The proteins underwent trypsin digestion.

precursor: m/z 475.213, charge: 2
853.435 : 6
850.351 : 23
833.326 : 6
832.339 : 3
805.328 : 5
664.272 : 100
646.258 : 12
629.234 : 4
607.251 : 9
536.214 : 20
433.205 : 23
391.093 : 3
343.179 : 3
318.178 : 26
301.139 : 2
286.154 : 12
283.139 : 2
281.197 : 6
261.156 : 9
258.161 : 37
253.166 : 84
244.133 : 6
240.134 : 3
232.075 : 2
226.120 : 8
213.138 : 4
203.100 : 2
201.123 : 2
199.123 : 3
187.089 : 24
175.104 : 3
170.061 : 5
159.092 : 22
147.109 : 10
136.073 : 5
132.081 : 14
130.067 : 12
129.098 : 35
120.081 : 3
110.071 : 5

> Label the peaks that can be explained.
W immonium = 159.092, internal GAC = 232.075, a_2 = 258.161, y_2 = 261.156, b_2 = 286.154, y_3 = 318.178, b_3 = 343.179, y_4 = 433.205, y_5 = 536.214, y_6 = 607.251, y_7 = 664.272, y_8-17 = 833.326, y_8 = 850.351

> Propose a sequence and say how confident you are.
VWGACN[Deamidated]GNK (almost certain)